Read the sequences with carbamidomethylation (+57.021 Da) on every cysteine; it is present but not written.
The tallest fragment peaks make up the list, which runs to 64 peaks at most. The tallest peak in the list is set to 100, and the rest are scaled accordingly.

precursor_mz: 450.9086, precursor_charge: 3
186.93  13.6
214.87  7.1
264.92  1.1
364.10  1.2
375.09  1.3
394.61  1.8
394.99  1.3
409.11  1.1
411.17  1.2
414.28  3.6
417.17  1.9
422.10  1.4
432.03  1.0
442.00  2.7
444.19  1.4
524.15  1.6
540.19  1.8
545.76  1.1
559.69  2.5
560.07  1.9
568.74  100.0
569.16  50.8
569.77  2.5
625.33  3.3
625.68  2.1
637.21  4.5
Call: TLGDHPGGGAITVR (prob. 99%)
Mods: none
Monoisotopic mass: 1349.7052 Da
Mass error: -0.9 ppm
Explained intensity: 61%
Bonds covered: 3 of 13
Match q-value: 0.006
Source protein: DNA topoisomerase 1 (topA, A0A7Y2R2Q6)
Observed mass: 1349.704 Da
Fragment matches:
ion	m/z
y9++	414.28
y12++ +GDH	568.74
y13++ +L	625.33
b2 +TL	214.87
y12-H2O++	559.69
a2	186.93

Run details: The sample derives from Rhizobium cf. leguminosarum. Sample conditions: material: whole cell lysate; treatment: sulfoquinovose. The proteins were cleaved with trypsin. Mass spectrometer LTQ Orbitrap Elite, fragmentation CID. Fragments were measured at unit resolution, so match them within 0.5 m/z.